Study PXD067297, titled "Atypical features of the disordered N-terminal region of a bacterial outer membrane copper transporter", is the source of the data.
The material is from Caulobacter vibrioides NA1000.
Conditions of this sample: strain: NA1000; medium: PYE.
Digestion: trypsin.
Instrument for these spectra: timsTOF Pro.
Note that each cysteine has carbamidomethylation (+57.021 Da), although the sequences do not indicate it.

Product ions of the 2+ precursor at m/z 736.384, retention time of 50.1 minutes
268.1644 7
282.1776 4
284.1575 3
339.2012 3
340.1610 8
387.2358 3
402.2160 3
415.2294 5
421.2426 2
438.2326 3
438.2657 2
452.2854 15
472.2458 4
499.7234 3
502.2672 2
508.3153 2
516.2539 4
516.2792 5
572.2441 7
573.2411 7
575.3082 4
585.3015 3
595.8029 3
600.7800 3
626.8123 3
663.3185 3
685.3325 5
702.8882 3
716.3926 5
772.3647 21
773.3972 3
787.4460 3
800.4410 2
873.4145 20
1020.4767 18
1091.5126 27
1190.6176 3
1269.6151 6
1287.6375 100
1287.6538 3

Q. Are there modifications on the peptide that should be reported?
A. No modification to report.

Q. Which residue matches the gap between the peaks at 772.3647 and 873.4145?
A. Measured gap 101.0498 versus residue mass 101.0477: a match to threonine (T).

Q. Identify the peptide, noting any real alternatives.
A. ALPVAFTSLTMSPH, 99%

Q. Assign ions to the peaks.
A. 340.16 (y3), 572.24 (y5), 685.33 (y6), 772.36 (y7), 873.41 (y8), 1020.48 (y9), 1091.51 (y10), 595.80 (y11^2), 1287.64 (y12), 282.18 (b3), 452.29 (b5), 787.45 (b8), 1269.62 (y12-18), 268.16 (internal PVA), 516.28 (internal PVAFT)

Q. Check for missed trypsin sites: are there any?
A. None.

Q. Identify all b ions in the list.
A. b3, b5 and b8.

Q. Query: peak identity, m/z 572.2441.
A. The peak at m/z 572.2441 comes from y5, that is, the last 5 residues (TMSPH), charge 1+.

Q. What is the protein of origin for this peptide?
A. Phosphomannomutase/phosphoglucomutase (CCNA_02347, A0A0H3CAF5), residues 387 to 400.